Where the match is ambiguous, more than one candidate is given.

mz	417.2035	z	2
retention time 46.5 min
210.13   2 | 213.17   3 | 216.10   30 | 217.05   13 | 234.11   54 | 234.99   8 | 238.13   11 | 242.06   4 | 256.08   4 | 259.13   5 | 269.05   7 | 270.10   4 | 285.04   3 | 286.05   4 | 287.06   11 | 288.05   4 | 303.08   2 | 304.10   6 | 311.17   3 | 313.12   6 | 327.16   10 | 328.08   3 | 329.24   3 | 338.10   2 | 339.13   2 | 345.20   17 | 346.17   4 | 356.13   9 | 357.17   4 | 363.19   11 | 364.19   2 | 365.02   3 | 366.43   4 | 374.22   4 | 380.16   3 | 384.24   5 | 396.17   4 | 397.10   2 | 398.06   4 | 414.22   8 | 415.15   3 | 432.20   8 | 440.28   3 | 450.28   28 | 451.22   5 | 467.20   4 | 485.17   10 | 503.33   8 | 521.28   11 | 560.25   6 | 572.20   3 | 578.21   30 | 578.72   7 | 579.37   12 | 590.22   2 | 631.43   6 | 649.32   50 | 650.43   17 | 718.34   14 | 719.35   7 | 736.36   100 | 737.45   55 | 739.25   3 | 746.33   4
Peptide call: PSAGASESK
Reliability: 99%
Modified residues: none
Error: -0.3 ppm
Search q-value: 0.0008
Observed mass: 832.392 Da
Cleavage: one end was not made by the enzyme
Order not fixed by the main ion series: S8-K9
Fragment ions: 736.36 y8, 737.45 y8 isotope, 234.11 y2, 649.32 y7, 216.10 y2-H2O, 578.21 y6, 450.28 y4, 345.20 y3-H2O, 650.43 y7 isotope, 718.34 y8-H2O, 521.28 y5, 238.13 b3-H2O, 363.19 y3, 503.33 y5-H2O, 432.20 y4-H2O, 313.12 b4, 560.25 y6-H2O, 451.22 y4 isotope, 384.24 b5, 256.08 b3, 364.19 y3 isotope

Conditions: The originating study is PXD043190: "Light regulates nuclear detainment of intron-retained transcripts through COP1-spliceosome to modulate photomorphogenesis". This one is from Arabidopsis thaliana. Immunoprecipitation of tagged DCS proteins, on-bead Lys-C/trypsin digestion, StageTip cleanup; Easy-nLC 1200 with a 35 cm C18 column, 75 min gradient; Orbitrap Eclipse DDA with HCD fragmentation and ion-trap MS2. Proteolysis: trypsin. Fragmentation was carried out by HCD. Fragments were measured at unit resolution, so match them within 0.5 m/z.